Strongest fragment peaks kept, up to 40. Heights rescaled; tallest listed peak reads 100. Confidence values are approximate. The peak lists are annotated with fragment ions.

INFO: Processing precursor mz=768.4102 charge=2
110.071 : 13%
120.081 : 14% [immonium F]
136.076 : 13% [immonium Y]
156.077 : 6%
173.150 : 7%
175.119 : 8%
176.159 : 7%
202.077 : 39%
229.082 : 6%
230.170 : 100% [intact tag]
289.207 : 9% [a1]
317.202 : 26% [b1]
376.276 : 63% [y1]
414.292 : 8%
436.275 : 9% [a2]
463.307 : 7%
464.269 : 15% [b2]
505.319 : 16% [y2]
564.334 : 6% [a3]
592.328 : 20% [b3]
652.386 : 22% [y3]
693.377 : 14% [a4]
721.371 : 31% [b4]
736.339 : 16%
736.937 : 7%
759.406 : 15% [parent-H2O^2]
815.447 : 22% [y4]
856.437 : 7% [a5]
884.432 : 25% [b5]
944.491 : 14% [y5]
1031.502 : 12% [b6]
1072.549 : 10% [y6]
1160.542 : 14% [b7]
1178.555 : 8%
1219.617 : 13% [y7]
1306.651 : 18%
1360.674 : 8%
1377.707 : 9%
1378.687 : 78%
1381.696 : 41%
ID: [+229.1629]-SFQEYFEK[+229.1629] 99%
PTMs: a TMT 6/10/11-plex tag on the N-terminus and a TMT 6/10/11-plex tag on K8
Cleavages seen: 7 of 7
Stretches of unproven order: none

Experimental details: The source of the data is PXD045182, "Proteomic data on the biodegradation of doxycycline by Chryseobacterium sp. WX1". The sample under study is from Chryseobacterium sp. P567. Sample conditions: strain: WX1; material: cells; time: 24 h; medium: doxycycline degradation medium. Digestion of the proteins employed trypsin. Instrument: Orbitrap Exploris 480 (fragmentation by HCD).